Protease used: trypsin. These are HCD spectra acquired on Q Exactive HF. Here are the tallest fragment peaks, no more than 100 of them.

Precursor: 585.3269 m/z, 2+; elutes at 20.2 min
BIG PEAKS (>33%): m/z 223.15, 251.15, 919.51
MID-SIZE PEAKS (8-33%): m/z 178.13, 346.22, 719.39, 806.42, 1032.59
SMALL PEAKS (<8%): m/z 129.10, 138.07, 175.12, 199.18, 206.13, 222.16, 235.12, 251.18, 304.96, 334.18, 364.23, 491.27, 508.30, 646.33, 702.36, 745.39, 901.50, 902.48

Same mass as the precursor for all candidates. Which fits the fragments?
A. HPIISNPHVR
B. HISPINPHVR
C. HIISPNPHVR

HIISPNPHVR, listed as C. Series b and y, matched ions: 4 for A, 5 for B and 8 for C.

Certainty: high, 99%
Assigned peaks: 175.12 (y(1)+), 223.15 (a(2)+), 235.12 (internal-PH), 251.15 (b(2)+), 346.22 (b(3)-H2O+), 364.23 (b(3)+), 491.27 (y(4)-NH3+), 508.30 (y(4)+), 702.36 (y(6)-NH3+), 719.39 (y(6)+), 806.42 (y(7)+), 901.50 (y(8)-H2O+), 902.48 (y(8)-NH3+), 919.51 (y(8)+), 1032.59 (y(9)+)